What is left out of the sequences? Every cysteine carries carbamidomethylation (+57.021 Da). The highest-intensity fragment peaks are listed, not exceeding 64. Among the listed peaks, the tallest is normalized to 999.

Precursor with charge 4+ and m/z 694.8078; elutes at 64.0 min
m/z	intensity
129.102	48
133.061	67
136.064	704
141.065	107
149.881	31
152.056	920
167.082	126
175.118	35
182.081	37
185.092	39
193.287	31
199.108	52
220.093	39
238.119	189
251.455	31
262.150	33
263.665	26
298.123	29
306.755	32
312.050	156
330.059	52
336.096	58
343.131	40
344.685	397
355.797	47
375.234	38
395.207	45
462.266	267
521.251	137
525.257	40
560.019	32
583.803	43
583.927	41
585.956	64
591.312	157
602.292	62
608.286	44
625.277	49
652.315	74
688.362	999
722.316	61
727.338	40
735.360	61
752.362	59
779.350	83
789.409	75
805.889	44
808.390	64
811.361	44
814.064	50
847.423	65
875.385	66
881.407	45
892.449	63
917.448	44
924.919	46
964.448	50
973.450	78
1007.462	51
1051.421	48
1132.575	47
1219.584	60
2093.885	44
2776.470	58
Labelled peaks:
175.118 → y(1)+ +R
262.150 → y(2)+ +S
375.234 → y(3)+ +L
462.266 → y(4)+ +S
591.312 → y(5)+ +E
688.362 → y(6)+ +P
344.685 → y(6)++
789.409 → y(7)+ +T
395.207 → y(7)++
1219.584 → y(12)+
892.449 → y(18)++
336.096 → b(3)+ +S[Phospho]AP
805.889 → y(16)-NH3++
141.065 → b(2)-H3PO4+
238.119 → b(3)-H3PO4+
Shortlist: {"S[Phospho]APAS[Phospho]PNHAGVLSAHSSGAQTPESLSR": "98%"}
PTMs: phosphorylation on S1 and phosphorylation on S5
Molecular formula: C108H176N36O46P2
Calculated monoisotopic mass: 2775.2015 Da
Precursor error: +0.2 ppm
Intensity explained: 38%
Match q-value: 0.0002
From protein: Forkhead box protein K2 (FOXK2, Q01167)
Residues: 369-395
Observed mass: 2775.202 Da
Order not shown by the fragments: S1-P3, A4-A9, G10-H15, S16-Q20

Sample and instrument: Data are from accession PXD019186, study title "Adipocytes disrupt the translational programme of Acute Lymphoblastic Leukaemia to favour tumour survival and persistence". The sample derives from Homo sapiens. Protease for the digest: trypsin. The instrument in this experiment was Q Exactive.